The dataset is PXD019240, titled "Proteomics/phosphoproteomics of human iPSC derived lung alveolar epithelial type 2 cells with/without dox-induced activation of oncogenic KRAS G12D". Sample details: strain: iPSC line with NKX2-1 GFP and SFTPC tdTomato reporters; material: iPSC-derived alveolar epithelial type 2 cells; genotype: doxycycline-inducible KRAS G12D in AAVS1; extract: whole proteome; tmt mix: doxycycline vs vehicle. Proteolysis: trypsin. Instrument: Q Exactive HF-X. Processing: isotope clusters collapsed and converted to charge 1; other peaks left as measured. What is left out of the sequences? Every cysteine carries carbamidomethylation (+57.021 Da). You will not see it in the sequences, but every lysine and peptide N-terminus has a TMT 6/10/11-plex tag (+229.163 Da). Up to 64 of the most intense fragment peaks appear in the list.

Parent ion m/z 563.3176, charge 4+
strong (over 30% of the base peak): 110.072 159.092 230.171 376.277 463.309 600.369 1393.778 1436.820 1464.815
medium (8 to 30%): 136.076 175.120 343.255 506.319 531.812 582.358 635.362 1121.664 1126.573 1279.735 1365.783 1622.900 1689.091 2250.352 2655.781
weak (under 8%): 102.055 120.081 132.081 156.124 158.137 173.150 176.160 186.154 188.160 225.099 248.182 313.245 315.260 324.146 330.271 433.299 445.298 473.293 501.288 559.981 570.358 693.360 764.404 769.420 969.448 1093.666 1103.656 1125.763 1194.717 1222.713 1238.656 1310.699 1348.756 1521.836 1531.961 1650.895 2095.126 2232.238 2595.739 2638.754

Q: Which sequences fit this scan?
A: LYEEKTGNAWHSK
Estimated confidence: 0.99

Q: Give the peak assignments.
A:
* 102.055 = imm. E
* 110.072 = imm. H
* 136.076 = imm. Y
* 159.092 = imm. W
* 225.099 = int(HS)
* 230.171 = tag ion
* 315.260 = a1
* 324.146 = int(WH)
* 343.255 = b1
* 376.277 = y1
* 445.298 = y2-H2O
* 463.309 = y2
* 506.319 = b2
* 582.358 = y3-H2O
* 600.369 = y3
* 635.362 = b3
* 764.404 = b4
* 769.420 = y4-NH3
* 1093.666 = a5
* 1103.656 = b5-H2O
* 1121.664 = b5
* 1194.717 = a6
* 1222.713 = b6
* 1279.735 = b7
* 1365.783 = a8
* 1393.778 = b8
* 1436.820 = a9
* 1464.815 = b9
* 1622.900 = a10
* 1650.895 = b10

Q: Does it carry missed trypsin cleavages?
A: The missed-cleavage count is 1, with no cut after K5.